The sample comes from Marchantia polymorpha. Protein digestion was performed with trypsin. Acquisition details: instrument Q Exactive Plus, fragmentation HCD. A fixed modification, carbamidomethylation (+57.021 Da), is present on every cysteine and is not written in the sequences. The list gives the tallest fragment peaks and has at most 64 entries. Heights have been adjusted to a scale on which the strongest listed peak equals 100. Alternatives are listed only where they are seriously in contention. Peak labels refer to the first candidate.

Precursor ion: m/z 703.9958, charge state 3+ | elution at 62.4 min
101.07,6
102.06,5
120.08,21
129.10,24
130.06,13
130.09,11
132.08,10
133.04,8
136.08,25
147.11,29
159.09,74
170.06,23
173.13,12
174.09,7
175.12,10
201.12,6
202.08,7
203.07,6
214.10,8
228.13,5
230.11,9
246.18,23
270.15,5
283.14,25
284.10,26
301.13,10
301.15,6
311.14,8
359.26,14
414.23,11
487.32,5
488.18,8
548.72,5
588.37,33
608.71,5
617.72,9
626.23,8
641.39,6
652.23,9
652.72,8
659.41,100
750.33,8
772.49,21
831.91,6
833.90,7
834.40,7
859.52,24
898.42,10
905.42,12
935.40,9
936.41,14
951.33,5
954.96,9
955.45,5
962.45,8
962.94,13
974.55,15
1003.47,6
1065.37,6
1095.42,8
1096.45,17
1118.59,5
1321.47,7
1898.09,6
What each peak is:
147.11: y1 +K
246.18: y2 +V
359.26: y3 +I
487.32: y4 +Q
588.37: y5 +T
659.41: y6 +A
772.49: y7 +I
859.52: y8 +S
974.55: y9 +D
1118.59: y11 +GS
831.91: y16 2+
905.42: y17 2+ +M[Oxidation]
962.45: y18 2+ +N
301.13: b2 +WN
626.23: b11 2+
129.10: y1-H2O
130.09: y1-NH3
641.39: y6-H2O
284.10: b2-NH3
488.18: b8-NH3 2+
617.72: b11-NH3 2+
1321.47: b12-NH3
173.13: int. SI-CO
201.12: int. SI
203.07: int. SD
230.11: int. TQ
414.23: int. IATQ
101.07: immonium Q
102.06: immonium E
159.09: immonium W
962.94: y18 2+ isotope
Top candidate: WNM[Oxidation]GKEDDGSDSIATQIVK, firm, 99%
Precursor error: -1.4 ppm; Matched intensity: 62%; Backbone bonds with an ion: 13 of 18; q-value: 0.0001; Neutral mass: 2108.966 Da; Order taken from the database: G4-D8, G9-S10